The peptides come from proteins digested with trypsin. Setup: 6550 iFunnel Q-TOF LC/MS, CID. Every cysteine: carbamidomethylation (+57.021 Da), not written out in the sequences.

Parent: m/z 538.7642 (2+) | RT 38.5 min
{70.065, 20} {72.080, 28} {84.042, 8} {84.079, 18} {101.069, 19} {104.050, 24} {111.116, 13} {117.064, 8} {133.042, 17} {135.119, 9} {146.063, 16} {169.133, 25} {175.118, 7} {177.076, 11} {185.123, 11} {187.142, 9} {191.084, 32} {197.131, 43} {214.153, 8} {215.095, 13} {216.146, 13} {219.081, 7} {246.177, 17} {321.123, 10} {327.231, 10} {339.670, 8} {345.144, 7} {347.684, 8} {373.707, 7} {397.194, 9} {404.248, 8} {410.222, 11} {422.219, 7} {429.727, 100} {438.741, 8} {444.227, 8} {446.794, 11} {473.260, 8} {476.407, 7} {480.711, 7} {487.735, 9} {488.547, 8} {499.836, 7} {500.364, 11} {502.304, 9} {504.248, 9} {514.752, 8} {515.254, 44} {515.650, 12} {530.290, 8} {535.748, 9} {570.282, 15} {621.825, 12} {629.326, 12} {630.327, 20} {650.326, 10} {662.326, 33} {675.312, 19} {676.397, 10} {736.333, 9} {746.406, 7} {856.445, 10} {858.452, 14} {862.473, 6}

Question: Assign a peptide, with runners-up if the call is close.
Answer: MSPVFPENR
Estimated confidence: 95%

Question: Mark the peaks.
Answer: 429.73 is y7++, 515.25 is y4, 662.33 is y5, 191.08 is a2, 72.08 is immonium V, 104.05 is immonium M, 70.07 is immonium P, 858.45 is y7, 397.19 is b4-H2O, 219.08 is b2, 175.12 is y1